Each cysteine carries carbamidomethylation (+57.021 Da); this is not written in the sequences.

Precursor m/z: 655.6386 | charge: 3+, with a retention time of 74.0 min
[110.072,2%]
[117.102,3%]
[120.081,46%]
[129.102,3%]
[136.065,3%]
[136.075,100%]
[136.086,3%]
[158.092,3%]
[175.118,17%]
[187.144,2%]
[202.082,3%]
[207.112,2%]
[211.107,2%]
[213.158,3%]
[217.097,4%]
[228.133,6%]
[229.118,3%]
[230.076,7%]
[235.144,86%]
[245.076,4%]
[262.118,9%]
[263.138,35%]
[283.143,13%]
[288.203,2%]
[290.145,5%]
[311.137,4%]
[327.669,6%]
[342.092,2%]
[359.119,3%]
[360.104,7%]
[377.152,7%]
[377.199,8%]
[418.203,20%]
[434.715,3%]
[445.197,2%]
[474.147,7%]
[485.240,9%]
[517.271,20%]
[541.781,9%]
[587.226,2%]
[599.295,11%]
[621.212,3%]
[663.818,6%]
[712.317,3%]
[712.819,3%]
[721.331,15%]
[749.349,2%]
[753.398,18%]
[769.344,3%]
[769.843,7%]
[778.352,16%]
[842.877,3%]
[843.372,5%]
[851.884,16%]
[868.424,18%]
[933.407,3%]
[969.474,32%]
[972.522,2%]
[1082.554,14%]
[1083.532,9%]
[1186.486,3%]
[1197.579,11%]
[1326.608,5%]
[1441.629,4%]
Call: VYFNDEDLTDVHVQDR (99%)
Chemical formula: C85H125N23O31 | Monoisotopic mass: 1963.8912 Da | Mass error: +1.4 ppm | Cleavages seen: 15 of 15 | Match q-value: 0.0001 | Source protein: ABC transporter domain-containing protein (Mp_6g20200, A0AAF6BU34)
Fragment ions: imm H (110.072), imm F (120.081), imm Y (136.075), y1-17 (158.092), y1 (175.118), internal-ND-28 (202.082), internal-VQ (228.133), internal-DL (229.118), internal-ND (230.076), a2 (235.144), internal-DE (245.076), internal-FN (262.118), b2 (263.138), internal-YF-28 (283.143), y2 (290.145), internal-YF (311.137), y5^2+ (327.669), internal-DED-18 (342.092), internal-NDE (359.119), internal-DED (360.104), y6^2+ (377.199), y3 (418.203), y7^2+ (434.715), internal-NDED (474.147), y8^2+ (485.240), y4 (517.271), y9^2+ (541.781), y10^2+ (599.295), y11^2+ (663.818), y12-18^2+ (712.317), y12-17^2+ (712.819), y12^2+ (721.331), y6 (753.398), y13-18^2+ (769.344), y13-17^2+ (769.843), y13^2+ (778.352), y14-18^2+ (842.877), y14-17^2+ (843.372), y14^2+ (851.884), y7 (868.424), y15^2+ (933.407), y8 (969.474), y9 (1082.554), y10 (1197.579)

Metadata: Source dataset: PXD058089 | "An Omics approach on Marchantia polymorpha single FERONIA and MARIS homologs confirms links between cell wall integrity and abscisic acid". The origin of the sample is Marchantia polymorpha. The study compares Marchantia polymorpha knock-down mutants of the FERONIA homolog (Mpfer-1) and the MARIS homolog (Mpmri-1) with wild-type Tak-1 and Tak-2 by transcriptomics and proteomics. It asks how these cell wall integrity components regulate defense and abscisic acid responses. Peptides were produced with trypsin as the protease. Recorded with HCD fragmentation (instrument: Q Exactive Plus).